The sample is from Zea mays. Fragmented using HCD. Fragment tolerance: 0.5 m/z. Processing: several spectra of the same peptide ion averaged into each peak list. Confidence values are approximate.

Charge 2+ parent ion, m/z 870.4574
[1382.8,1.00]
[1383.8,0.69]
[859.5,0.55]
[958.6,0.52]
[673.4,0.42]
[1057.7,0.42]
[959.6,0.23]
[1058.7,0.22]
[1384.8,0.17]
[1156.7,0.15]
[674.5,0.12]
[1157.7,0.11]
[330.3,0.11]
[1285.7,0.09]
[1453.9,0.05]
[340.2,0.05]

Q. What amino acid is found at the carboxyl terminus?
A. The residue is arginine (R).

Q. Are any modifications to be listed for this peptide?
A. Nope.

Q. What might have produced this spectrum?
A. ATNAPEVVVWGSGSPLR
Est. probability: 0.99

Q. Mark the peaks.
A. 1382.8 = y13 | 1383.8 = y13 isotope | 859.5 = y8 | 958.6 = y9 | 673.4 = y7 | 1057.7 = y10 | 959.6 = y9 isotope | 1058.7 = y10 isotope | 1156.7 = y11 | 674.5 = y7 isotope | 1157.7 = y11 isotope | 330.3 = a4 | 1285.7 = y12 | 1453.9 = y14 | 340.2 = b4-H2O

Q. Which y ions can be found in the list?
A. y7, y8, y9, y10, y11, y12, y13 and y14.

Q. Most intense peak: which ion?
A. The peak at m/z 1382.8 comes from y13, that is, the last 13 residues (PEVVVWGSGSPLR), charge 1+.

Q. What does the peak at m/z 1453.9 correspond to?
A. m/z 1453.9 corresponds to y14, i.e. the last 14 residues (APEVVVWGSGSPLR), charge 1+.